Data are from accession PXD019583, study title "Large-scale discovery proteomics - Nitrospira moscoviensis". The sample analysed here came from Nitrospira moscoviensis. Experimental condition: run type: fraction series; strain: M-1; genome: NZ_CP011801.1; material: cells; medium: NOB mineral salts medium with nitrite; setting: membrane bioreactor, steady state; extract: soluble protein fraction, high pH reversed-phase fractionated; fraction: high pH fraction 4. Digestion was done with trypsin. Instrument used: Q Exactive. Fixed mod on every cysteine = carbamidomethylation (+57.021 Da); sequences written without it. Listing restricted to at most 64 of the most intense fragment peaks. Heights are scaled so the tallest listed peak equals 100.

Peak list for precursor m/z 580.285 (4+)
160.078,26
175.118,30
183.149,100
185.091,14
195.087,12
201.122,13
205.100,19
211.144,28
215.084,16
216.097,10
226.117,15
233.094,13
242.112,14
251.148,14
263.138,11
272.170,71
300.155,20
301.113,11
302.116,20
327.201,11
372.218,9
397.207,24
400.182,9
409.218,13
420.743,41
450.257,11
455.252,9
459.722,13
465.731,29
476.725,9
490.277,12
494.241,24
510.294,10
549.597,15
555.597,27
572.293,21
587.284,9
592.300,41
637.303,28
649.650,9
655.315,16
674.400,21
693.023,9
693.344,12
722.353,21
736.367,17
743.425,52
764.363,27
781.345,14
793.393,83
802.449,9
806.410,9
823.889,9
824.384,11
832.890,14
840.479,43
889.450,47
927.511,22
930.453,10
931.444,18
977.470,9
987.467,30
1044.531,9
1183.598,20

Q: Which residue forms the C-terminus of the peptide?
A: It is arginine (R).

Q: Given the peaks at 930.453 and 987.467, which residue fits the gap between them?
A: The residue matching the gap of 57.014 is glycine (G), residue mass 57.021.

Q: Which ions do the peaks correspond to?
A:
y1 175.118
y3 409.218
y5 637.303
y6 736.367
y7 793.393
y7²⁺ 397.207
y8 930.453
y8²⁺ 465.731
y9 987.467
y9²⁺ 494.241
y11 1183.598
y11²⁺ 592.300
y14²⁺ 764.363
y15²⁺ 832.890
y15³⁺ 555.597
y16²⁺ 889.450
y18³⁺ 655.315
y19³⁺ 693.023
b3 242.112
y15-H2O²⁺ 823.889
y15-NH3²⁺ 824.384
int IAD 300.155
int PIADI 510.294

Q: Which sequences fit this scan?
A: SGPIADIHTNEPVGHGVNNSFR, 99%